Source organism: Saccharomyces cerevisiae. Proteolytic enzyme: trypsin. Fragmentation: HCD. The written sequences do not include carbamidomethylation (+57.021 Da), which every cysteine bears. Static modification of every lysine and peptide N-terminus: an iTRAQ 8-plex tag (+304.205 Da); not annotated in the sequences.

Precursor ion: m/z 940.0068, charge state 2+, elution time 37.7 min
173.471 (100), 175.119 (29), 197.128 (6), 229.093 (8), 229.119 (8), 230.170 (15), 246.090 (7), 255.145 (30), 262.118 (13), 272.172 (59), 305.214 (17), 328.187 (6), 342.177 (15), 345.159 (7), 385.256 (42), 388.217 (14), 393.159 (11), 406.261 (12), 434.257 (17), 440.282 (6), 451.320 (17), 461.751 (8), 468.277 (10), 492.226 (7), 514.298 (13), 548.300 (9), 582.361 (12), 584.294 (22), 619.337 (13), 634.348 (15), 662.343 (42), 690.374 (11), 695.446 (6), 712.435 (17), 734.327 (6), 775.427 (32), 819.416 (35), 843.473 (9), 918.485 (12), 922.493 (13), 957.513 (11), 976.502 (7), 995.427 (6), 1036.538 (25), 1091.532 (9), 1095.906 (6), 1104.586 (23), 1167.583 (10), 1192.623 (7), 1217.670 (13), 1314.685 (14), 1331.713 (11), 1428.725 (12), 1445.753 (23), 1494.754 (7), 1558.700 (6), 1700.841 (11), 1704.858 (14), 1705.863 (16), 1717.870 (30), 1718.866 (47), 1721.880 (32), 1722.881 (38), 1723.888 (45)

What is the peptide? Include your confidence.
ENNIFNMVVEIPR
Probability correct: 0.99
Close rivals: nothing close

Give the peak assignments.
- 175.119: y1
- 272.172: y2
- 385.256: y3
- 514.298: y4
- 712.435: y6
- 843.473: y7
- 957.513: y8
- 1104.586: y9
- 1217.670: y10
- 1331.713: y11
- 1445.753: y12
- 434.257: b1
- 548.300: b2
- 662.343: b3
- 775.427: b4
- 922.493: b5
- 1036.538: b6
- 1167.583: b7
- 1494.754: b10
- 255.145: y2-NH3
- 1314.685: y11-NH3
- 1428.725: y12-NH3
- 406.261: a1
- 634.348: a3
- 229.093: internal NN
- 229.119: internal VE
- 246.090: internal NM
- 262.118: internal FN
- 328.187: internal VVE
- 342.177: internal NNI
- 345.159: internal NMV
- 393.159: internal FNM
- 492.226: internal FNMV
- 305.214: cleaved tag

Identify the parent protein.
Inorganic pyrophosphatase (IPP1, P00817), residues 40 to 52.

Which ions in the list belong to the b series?
b1, b2, b3, b4, b5, b6, b7 and b10.

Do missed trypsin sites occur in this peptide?
None present.